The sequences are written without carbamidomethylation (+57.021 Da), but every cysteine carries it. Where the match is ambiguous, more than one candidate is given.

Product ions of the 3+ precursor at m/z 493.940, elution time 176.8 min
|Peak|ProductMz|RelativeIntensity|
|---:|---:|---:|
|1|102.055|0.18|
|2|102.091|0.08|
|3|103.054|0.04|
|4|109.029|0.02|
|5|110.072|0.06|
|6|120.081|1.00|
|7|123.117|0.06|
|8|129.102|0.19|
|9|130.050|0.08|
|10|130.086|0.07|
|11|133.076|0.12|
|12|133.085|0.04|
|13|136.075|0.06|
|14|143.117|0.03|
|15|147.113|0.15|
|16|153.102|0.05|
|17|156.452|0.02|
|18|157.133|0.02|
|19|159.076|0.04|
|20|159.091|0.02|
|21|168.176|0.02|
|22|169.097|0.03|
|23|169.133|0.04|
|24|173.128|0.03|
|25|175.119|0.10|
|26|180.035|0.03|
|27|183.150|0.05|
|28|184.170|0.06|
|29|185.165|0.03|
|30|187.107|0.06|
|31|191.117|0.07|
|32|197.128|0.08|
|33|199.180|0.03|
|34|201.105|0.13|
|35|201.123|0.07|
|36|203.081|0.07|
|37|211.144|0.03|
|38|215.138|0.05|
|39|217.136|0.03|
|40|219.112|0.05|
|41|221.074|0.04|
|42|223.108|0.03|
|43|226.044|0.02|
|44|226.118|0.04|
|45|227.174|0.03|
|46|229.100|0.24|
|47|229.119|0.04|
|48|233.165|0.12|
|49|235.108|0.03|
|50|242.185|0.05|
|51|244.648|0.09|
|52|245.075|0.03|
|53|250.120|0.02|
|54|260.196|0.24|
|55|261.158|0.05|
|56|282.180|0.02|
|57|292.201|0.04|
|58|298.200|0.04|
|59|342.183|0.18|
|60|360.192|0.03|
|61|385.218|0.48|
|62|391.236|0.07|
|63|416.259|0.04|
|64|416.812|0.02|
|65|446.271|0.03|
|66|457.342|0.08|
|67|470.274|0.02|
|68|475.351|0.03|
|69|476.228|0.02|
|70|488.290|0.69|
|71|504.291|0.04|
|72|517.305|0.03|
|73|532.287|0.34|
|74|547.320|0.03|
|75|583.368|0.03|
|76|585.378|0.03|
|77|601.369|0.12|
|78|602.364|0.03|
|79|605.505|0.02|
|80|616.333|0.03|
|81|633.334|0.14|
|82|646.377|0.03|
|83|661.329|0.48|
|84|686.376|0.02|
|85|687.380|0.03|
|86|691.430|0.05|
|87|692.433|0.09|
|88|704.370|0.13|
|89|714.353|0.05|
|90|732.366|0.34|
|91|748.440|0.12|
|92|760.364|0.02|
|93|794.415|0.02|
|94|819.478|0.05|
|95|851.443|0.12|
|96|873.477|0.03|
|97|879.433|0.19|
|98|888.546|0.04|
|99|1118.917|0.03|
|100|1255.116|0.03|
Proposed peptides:
1) RIDFEAFLPMLK	high
Modified residues: none; Molecular formula: C70H110N16O17S; Share of listed intensity explained: 71%; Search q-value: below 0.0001; Taxon: Danio rerio; Observed mass: 1478.798 Da; Order taken from the database: R1-D3
Matched peaks: [(102.055, "immonium E"), (120.081, "immonium F"), (129.102, "y_1-H2O+"), (130.086, "y_1-NH3+"), (147.113, "y_1+"), (183.150, "int. LP-CO"), (191.117, "int. AF-CO"), (201.105, "int. PM-CO"), (201.123, "int. ID-CO"), (211.144, "int. LP"), (219.112, "int. AF"), (229.100, "int. PM"), (229.119, "int. ID"), (233.165, "int. FL-CO"), (242.185, "y_2-H2O+"), (244.648, "y_4++"), (260.196, "y_2+"), (261.158, "int. FL"), (342.183, "int. LPM"), (385.218, "b_3+"), (391.236, "y_3+"), (488.290, "y_4+"), (504.291, "a_4+"), (532.287, "b_4+"), (601.369, "y_5+"), (633.334, "a_5+"), (661.329, "b_5+"), (704.370, "a_6+"), (714.353, "b_6-H2O+"), (732.366, "b_6+"), (748.440, "y_6+"), (819.478, "y_7+"), (851.443, "a_7+"), (879.433, "b_7+")]

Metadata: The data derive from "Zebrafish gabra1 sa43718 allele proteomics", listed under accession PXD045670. Origin (species): Danio rerio. Experimental condition: material: whole brain homogenate. The sample was digested using trypsin. Mass spectrometer: Q Exactive.